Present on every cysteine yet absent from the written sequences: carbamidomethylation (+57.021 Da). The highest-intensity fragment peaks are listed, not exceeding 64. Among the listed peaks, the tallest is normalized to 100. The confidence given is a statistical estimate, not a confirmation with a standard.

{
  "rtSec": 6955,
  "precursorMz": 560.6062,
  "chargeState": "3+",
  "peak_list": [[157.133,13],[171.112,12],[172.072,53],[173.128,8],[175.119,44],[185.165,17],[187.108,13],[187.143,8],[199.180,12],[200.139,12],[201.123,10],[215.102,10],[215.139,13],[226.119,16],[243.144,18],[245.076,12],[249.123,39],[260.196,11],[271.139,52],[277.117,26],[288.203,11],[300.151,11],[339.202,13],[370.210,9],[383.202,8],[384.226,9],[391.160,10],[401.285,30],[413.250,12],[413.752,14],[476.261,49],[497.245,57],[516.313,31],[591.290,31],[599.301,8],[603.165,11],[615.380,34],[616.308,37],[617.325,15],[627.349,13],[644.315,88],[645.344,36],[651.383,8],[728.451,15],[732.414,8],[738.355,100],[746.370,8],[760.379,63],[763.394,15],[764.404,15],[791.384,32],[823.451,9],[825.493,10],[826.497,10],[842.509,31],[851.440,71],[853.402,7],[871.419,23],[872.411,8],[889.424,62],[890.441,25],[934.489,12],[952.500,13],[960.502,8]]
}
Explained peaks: 644.315 b(5) | 760.379 y(6) | 889.424 y(7) | 497.245 b(4) | 175.119 y(1) | 249.123 b(4)^2 | 791.384 b(6) | 516.313 y(4) | 401.285 y(3) | 871.419 y(7)-H2O | 627.349 y(5)-H2O | 288.203 y(2) | 391.160 int ENF | 383.202 b(3)
Assignment: RPENFFEDEDLIR, 99%
PTMs: none; Chemical formula: C74H110N20O25; Calculated mass: 1678.7951 Da; Neutral mass: 1678.797 Da; Specificity: one end was not made by the enzyme

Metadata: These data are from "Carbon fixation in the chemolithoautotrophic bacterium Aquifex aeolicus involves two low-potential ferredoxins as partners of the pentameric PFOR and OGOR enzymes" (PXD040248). Sample origin: Aquifex aeolicus. The sample: strain: VF5; material: cells; medium: SME mineral medium with thiosulfate under H2/CO2; time: late exponential phase; extract: total protein extract (5% SDS), S-Trap digestion. Protease: trypsin. For these measurements the instrument was Q Exactive and fragmentation was done by HCD.